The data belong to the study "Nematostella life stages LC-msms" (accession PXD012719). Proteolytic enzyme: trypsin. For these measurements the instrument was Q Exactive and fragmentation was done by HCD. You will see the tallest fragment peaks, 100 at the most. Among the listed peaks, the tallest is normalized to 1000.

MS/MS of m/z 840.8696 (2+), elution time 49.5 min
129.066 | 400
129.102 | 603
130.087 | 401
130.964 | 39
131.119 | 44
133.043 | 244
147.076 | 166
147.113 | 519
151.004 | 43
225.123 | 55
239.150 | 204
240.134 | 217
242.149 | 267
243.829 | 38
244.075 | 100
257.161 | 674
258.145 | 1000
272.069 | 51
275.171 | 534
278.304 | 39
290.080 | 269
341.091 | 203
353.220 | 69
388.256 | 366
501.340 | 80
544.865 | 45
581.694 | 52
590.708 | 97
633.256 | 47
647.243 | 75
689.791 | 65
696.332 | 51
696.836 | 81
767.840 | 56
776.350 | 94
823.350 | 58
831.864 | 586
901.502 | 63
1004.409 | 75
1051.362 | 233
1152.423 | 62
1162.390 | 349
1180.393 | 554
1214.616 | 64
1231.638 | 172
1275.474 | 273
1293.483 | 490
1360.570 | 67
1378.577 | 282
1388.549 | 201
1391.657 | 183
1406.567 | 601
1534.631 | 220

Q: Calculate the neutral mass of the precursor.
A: Subtract 1.00728 from the m/z and multiply the result by 2: 1679.725 Da.

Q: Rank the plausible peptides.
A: EC(cam)C(cam)GGSERDEILQK
Match confidence: secure

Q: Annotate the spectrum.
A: 129.10 = y1-H2O; 130.09 = y1-NH3; 133.04 = C(cam) immonium; 147.11 = y1; 242.15 = internal-LQ; 257.16 = y2-H2O; 258.15 = y2-NH3; 272.07 = b2-H2O; 275.17 = y2; 290.08 = b2; 388.26 = y3; 501.34 = y4; 581.69 = b10-H2O^2; 590.71 = b10^2; 647.24 = b11^2; 696.33 = y12^2; 696.84 = y12^2 iso1; 767.84 = y13-NH3^2; 776.35 = y13^2; 831.86 = precursor-H2O^2; 901.50 = y7; 1051.36 = b9; 1162.39 = b10-H2O; 1180.39 = b10; 1231.64 = y11; 1275.47 = b11-H2O; 1293.48 = b11; 1378.58 = a12; 1388.55 = b12-H2O; 1391.66 = y12; 1406.57 = b12; 1534.63 = b13

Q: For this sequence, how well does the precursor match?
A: Calculated m/z: 840.8694; error: +0.2 ppm.

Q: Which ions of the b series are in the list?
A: b2, b9, b10, b11, b12 and b13.

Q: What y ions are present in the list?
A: y1, y2, y3, y4, y7, y11, y12 and y13.

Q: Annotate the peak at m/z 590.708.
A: Ion: b10^2. m/z: 590.708. Corresponds to the first 10 residues (ECCGGSERDE), charge 2+.